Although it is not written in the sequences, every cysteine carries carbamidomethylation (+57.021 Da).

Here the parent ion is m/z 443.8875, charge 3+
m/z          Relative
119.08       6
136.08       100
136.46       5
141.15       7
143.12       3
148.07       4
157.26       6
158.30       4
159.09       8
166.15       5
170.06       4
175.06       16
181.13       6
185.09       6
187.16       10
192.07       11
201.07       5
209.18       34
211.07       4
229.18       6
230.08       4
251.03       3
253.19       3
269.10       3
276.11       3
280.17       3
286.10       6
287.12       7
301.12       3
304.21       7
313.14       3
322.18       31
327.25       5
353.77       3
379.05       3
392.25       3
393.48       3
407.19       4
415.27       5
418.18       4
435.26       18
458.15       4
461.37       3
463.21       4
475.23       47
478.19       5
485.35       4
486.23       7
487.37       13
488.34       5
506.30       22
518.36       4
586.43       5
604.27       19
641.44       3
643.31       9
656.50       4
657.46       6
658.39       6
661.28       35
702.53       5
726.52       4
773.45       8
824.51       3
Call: AHILAYGEGNER (firm, 99%)
PTMs: none
Elemental formula: C57H88N18O19
Precursor error: -5.0 ppm
Bonds covered: 9 of 11
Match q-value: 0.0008
Source protein: Glutamine synthetase (AB1Y20_018970, A0AB34JR10)
Location: 308-319
Taxon: Prymnesium parvum
Measured neutral mass: 1328.641 Da
Order not shown by the fragments: A1-H2, N10-E11
Fragment matches: y(1) at 175.06, y(3) at 418.18, y(4) at 475.23, y(5) at 604.27, y(6) at 661.28, b(2) at 209.18, b(3) at 322.18, b(4) at 435.26, b(5) at 506.30, b(7) at 726.52, y(2)-NH3 at 287.12, y(4)-NH3 at 458.15, y(6)-H2O at 643.31, b(2)-NH3 at 192.07, a(2) at 181.13, imm Y at 136.08

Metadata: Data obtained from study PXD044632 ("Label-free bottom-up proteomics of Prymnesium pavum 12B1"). The sample originates from Prymnesium parvum. Sample conditions: strain: 12B1; material: lyophilized cell pellet; extract: tryptic peptides (urea/SDS lysate). Proteins were digested with trypsin. Spectra were recorded on Orbitrap Fusion using HCD fragmentation. The fragment scans are low resolution (about ±0.5 m/z).